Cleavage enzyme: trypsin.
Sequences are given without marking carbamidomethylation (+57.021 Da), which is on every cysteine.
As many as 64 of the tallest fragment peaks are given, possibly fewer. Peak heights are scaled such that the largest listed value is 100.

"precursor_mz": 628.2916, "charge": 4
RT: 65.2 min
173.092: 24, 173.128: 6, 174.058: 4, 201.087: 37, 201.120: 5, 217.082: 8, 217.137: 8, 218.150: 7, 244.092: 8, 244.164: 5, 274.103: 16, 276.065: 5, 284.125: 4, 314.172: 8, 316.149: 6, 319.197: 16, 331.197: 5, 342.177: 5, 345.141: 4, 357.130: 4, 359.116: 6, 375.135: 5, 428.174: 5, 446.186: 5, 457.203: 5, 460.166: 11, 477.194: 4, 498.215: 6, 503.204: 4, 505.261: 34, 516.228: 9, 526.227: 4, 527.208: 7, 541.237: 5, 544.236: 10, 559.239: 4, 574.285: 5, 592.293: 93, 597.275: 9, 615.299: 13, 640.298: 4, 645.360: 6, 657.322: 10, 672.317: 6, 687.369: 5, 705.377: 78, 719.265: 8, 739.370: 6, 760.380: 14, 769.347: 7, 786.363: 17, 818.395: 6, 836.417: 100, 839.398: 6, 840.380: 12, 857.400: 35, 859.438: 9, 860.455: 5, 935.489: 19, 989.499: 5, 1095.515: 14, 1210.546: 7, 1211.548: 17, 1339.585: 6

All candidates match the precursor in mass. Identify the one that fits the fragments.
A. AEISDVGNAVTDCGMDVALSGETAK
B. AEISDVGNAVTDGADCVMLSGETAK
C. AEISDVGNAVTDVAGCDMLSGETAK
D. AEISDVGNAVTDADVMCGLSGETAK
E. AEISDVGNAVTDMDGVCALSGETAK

Best fit: B
The b and y ion matches total 12 for A, 16 for B, 13 for C, 12 for D and 12 for E.

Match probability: 99%
Peak labels: y8+ (836.417); y6+ (592.293); y7+ (705.377); b2+ (201.087); b9+ (857.400); y5+ (505.261); a2+ (173.092); y9+ (935.489); b8+ (786.363); b13-H2O+ (1211.548); internal-TDG (274.103); y3+ (319.197); y10+ (1095.515); b6+ (615.299); b9-NH3+ (840.380); b5+ (516.228); internal-TD (217.082); internal-DGA (244.092); b3+ (314.172); y11+ (1210.546); y2+ (218.150); b7+ (672.317); b5-H2O+ (498.215); internal-ISD (316.149); internal-DCV (375.135); y7-H2O+ (687.369); y6-H2O+ (574.285); internal-VGNA (342.177); internal-DC (276.065); y2-NH3+ (201.120); internal-TDGA (345.141)